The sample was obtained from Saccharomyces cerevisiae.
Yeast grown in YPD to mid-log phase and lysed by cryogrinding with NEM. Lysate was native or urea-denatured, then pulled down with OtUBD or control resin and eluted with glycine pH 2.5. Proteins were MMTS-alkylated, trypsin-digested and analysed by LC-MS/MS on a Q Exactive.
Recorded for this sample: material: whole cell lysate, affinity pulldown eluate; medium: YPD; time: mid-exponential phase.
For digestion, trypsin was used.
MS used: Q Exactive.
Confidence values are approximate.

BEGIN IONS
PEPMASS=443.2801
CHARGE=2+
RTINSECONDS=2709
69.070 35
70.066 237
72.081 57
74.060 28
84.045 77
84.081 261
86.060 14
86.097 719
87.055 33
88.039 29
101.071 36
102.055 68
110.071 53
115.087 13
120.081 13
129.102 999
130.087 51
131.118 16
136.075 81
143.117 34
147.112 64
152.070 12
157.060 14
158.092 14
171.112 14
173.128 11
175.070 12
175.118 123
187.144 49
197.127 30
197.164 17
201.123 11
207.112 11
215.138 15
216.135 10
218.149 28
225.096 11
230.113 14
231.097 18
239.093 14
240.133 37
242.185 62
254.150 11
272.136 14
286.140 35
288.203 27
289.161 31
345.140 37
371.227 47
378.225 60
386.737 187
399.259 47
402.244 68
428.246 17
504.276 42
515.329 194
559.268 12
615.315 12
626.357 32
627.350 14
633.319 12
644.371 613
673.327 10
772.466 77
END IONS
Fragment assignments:
84.045  immonium E-18
84.081  immonium K-17
86.097  immonium L/I
87.055  immonium N
102.055  immonium E
158.092  y1-17
175.118  y1
242.185  b2
272.136  y2-17
289.161  y2
371.227  b3
378.225  y6-17^2
386.737  y6^2
402.244  y3
515.329  y4
626.357  y5-18
627.350  y5-17
644.371  y5
772.466  y6
ID: IKELINR
Estimated confidence: 85%
Other candidates: LKELINR (15%)
PTMs: none
Formula: C39H72N12O11
Mass error: +1.5 ppm
Share of listed intensity explained: 53%
Neutral mass: 884.546 Da
Residues whose order the peaks leave open: none